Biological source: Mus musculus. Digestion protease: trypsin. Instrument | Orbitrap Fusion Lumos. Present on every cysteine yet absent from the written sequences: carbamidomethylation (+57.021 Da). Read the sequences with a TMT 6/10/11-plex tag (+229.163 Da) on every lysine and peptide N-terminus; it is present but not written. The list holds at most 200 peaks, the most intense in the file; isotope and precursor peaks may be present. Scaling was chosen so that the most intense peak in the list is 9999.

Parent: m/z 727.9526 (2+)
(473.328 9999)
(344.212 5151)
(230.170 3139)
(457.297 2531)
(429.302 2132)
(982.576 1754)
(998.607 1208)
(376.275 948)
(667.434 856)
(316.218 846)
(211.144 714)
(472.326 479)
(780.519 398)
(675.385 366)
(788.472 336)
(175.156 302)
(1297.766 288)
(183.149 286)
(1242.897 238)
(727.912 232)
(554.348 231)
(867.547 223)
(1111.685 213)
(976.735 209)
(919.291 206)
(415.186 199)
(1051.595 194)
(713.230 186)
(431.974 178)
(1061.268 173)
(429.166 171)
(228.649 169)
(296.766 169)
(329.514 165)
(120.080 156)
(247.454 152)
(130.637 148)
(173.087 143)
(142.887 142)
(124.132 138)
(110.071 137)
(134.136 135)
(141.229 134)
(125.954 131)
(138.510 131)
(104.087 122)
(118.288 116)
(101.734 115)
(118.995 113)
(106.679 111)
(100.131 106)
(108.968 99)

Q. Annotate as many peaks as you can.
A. 183.149 (internal IP-28), 211.144 (internal IP), 230.170 (tag ion), 316.218 (a1), 344.212 (b1), 376.275 (y1), 429.302 (a2), 457.297 (b2), 473.328 (y2), 554.348 (b3), 667.434 (b4), 675.385 (y4), 780.519 (b5), 788.472 (y5), 867.547 (b6), 982.576 (b7), 998.607 (y7), 1111.685 (y8)

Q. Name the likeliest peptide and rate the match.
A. NIPLISDPK 99%